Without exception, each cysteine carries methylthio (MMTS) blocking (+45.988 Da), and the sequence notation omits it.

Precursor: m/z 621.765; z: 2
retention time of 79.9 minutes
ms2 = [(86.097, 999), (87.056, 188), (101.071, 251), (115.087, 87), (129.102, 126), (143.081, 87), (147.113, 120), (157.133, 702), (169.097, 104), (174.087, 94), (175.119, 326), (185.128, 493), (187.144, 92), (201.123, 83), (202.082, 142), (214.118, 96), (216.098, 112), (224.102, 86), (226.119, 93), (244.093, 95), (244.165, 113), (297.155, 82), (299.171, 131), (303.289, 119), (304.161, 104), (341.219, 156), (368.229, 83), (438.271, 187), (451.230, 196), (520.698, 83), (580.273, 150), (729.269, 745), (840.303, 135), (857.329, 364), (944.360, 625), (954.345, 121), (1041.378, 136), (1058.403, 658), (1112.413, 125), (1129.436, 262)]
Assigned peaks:
y(1) +R 175.119
y(2) +E 304.161
y(3) +F 451.230
y(4) +E 580.273
y(5) +C 729.269
y(6) +Q 857.329
y(7) +S 944.360
y(8) +N 1058.403
y(9) +A 1129.436
b(2) +LA 185.128
b(3) +N 299.171
y(6)-NH3 840.303
y(8)-NH3 1041.378
y(8)-H2O 2+ 520.698
y(9)-NH3 1112.413
a(2) 157.133
int NS-CO 174.087
int NS 202.082
int SQ 216.098
imm(L/I) 86.097
imm(N) 87.056
imm(Q) 101.071
Match: LANSQCEFER (very high, 99%)
Molecular formula: C50H79N15O18S2
Calculated monoisotopic mass: 1241.5169 Da
Bonds covered: 9 of 9
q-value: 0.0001
Source protein: Bromodomain-containing protein 7 (Brd7, O88665)
Residues: 333-342
Observed mass: 1241.515 Da
Order taken from the database: none

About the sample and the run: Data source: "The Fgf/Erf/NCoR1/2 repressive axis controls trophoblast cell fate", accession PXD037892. The sample analysed here came from Mus musculus. The sample: strain: TSGFP trophoblast stem cell line; material: trophoblast stem cells; genotype: Tbl1x-3xFlag overexpression; treatment: PD0325901; dose: 3 µM; extract: anti-FLAG co-immunoprecipitation of nuclear extract, on-bead digest; method: Q Exactive HF. Enzyme used for proteolysis: trypsin. Fragment ions were generated by HCD.